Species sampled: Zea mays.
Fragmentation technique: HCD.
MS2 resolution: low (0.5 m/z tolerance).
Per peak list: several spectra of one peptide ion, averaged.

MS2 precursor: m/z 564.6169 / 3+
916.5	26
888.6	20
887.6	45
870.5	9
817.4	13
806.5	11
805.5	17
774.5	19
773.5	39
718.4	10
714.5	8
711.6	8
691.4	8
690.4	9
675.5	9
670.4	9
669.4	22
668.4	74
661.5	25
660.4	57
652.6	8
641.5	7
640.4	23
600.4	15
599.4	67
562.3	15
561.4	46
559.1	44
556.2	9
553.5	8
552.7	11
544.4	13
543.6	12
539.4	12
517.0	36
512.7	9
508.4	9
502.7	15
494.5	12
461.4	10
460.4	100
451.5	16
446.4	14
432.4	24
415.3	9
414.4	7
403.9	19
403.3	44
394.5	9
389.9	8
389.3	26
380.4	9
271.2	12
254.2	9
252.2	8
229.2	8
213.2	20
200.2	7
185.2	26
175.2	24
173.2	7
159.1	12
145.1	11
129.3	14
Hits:
1. NRPNGEHNLVEWAR (prob. 99%)
Modified residues: none
Cleavages seen: 9 of 13
Order not shown by the fragments: N1-R2, P3-G5, W12-A13
Peak labels:
916.5	26 (?)
888.6	20 (y7 13C)
887.6	45 (y7)
870.5	9 (y7-NH3)
817.4	13 (?)
806.5	11 (b7 13C)
805.5	17 (b7)
774.5	19 (y6 13C)
773.5	39 (y6)
718.4	10 (?)
714.5	8 (?)
711.6	8 (y12++)
691.4	8 (?)
690.4	9 (?)
675.5	9 (?)
670.4	9 (?)
669.4	22 (b6 13C)
668.4	74 (b6)
661.5	25 (y5 13C)
660.4	57 (y5)
652.6	8 (?)
641.5	7 (?)
640.4	23 (a6)
600.4	15 (?)
599.4	67 (?)
562.3	15 (y4 13C)
561.4	46 (y4)
559.1	44 (?)
556.2	9 (?)
553.5	8 (?)
552.7	11 (?)
544.4	13 (?)
543.6	12 (?)
539.4	12 (b5)
517.0	36 (b9++)
512.7	9 (?)
508.4	9 (?)
502.7	15 (?)
494.5	12 (?)
461.4	10 (?)
460.4	100 (b8++)
451.5	16 (?)
446.4	14 (?)
432.4	24 (y3)
415.3	9 (?)
414.4	7 (y3-H2O)
403.9	19 (?)
403.3	44 (b7++)
394.5	9 (?)
389.9	8 (?)
389.3	26 (?)
380.4	9 (?)
271.2	12 (b2)
254.2	9 (b2-NH3)
252.2	8 (?)
229.2	8 (y2-NH3)
213.2	20 (?)
200.2	7 (?)
185.2	26 (?)
175.2	24 (y1)
173.2	7 (?)
159.1	12 (W immonium)
145.1	11 (?)
129.3	14 (?)